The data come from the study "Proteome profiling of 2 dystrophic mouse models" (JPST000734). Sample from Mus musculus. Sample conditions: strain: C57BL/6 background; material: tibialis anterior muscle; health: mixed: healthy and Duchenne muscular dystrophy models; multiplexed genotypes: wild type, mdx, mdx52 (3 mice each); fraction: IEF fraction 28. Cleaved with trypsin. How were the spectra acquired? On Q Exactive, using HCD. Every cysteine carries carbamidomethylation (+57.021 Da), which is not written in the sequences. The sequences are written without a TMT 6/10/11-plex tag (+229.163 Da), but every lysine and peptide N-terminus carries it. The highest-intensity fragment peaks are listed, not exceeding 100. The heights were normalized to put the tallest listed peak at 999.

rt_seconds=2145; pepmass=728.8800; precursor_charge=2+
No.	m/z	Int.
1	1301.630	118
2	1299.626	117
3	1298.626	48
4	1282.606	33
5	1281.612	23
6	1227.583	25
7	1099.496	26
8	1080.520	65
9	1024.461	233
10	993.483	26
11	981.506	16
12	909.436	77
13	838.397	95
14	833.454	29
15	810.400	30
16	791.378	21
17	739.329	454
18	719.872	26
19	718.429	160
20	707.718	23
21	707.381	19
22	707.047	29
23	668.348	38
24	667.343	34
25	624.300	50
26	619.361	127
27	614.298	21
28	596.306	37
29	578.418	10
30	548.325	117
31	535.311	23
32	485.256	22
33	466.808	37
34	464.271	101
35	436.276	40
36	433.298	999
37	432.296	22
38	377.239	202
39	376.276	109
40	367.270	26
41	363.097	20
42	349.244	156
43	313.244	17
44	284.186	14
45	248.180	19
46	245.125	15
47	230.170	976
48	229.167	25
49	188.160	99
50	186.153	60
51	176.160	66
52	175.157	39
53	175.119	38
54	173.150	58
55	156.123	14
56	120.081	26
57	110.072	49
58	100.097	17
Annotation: 120.081 [immonium F], 230.170 [cleaved tag], 349.244 [a1], 363.097 [int SCD], 376.276 [y1], 377.239 [b1], 433.298 [y2], 436.276 [a2], 464.271 [b2], 548.325 [y3], 596.306 [a3], 619.361 [y4], 624.300 [b3], 718.429 [y5], 719.872 [precursor-H2O²⁺], 739.329 [b4], 810.400 [a5], 833.454 [y6], 838.397 [b5], 909.436 [b6], 993.483 [y7], 1024.461 [b7], 1080.520 [y8]
Candidate peptides:
1) FSCDVADGK | almost certain, 99%
Chemical formula: C57[13C]8H103N13[15N]2O20S
Theoretical neutral mass: 1455.7434 Da
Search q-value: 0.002
From protein: Glycogen debranching enzyme (Agl, F8VPN4)
Location: 257-265
Taxon: Mus musculus
Observed mass: 1455.745 Da
Peptide ends: one end was not made by the enzyme